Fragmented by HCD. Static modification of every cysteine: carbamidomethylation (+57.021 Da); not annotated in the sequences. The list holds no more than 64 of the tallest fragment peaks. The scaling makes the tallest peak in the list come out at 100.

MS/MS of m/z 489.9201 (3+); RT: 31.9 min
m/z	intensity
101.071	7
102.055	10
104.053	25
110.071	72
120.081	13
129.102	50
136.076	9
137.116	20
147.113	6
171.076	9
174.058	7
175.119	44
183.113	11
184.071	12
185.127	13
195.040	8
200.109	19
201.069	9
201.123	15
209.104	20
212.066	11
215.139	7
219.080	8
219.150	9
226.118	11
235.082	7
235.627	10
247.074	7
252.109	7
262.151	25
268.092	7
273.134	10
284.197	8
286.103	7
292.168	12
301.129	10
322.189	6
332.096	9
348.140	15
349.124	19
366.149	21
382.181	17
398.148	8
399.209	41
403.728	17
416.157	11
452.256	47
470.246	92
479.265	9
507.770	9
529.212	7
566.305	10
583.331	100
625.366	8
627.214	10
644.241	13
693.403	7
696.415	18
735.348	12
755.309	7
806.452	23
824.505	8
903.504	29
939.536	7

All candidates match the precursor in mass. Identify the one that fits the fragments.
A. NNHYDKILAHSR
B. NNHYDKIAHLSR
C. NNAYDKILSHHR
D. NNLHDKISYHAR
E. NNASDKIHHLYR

A
Matching the b and y ions to the spectrum gives 14 for A, 10 for B, 1 for C, 1 for D and 1 for E.

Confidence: 0.99
Fragment ions:
m/z 175.119: y1
m/z 262.151: y2
m/z 399.209: y3
m/z 200.109: y3²⁺
m/z 470.246: y4
m/z 235.627: y4²⁺
m/z 583.331: y5
m/z 292.168: y5²⁺
m/z 696.415: y6
m/z 824.505: y7
m/z 939.536: y8
m/z 366.149: b3
m/z 529.212: b4
m/z 644.241: b5
m/z 382.181: y3-NH3
m/z 566.305: y5-NH3
m/z 212.066: b2-NH3
m/z 348.140: b3-H2O
m/z 349.124: b3-NH3
m/z 627.214: b5-NH3
m/z 755.309: b6-NH3
m/z 185.127: internal LA
m/z 209.104: internal AH
m/z 252.109: internal NH
m/z 273.134: internal HY-CO
m/z 301.129: internal HY
m/z 322.189: internal LAH
m/z 416.157: internal HYD
m/z 110.071: Imm-H
m/z 136.076: Imm-Y